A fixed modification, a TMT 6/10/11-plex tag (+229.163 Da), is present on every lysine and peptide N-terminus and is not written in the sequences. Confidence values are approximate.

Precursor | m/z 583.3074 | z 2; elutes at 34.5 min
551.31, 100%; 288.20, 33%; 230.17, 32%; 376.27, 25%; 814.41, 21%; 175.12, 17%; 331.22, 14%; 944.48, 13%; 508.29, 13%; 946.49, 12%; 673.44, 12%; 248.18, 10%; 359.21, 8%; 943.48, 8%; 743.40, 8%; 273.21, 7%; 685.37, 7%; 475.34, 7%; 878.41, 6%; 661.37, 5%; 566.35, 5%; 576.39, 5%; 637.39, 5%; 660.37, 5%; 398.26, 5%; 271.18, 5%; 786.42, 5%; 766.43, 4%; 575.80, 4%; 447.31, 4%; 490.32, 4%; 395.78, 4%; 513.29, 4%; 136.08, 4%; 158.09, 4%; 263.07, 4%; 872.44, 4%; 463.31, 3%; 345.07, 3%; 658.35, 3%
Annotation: 175.12 y(1), 288.20 y(2), 660.37 y(6), 359.21 b(1), 878.41 b(6), 158.09 y(1)-17, 271.18 y(2)-17, 743.40 y(7)-64, 513.29 b(3)-64, 685.37 b(5)-64, 814.41 b(6)-64, 331.22 a(1), 551.31 precursor-64^2+, 230.17 whole tag
Matches:
  EM(ox)AATEIR: 99%
Mods: oxidation on M2 | Chemical formula: C45[13C]4H85N12[15N]O17S | Precursor error: -0.8 ppm | Share of listed intensity explained: 59% | Observed mass: 1164.600 Da | Order not fixed by the main ion series: A3-E6

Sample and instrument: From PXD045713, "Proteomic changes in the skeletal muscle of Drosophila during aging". The sample comes from Drosophila melanogaster. Thoraces (50 per sample) homogenised in 8 M urea, LysC/trypsin digestion, TMT 10-plex labelling, pooled, basic pH reverse-phase fractionation, acidic pH C18 nanoLC-MS/MS on Orbitrap Fusion, data-dependent HCD. Recorded for this sample: run type: fraction series; strain: w1118; material: thorax (skeletal muscle), male; mixed conditions: age 1 week and 8 weeks; fraction: 1. The proteins were cleaved with trypsin. The mass spectrometer used was Orbitrap Fusion, with HCD as the fragmentation method.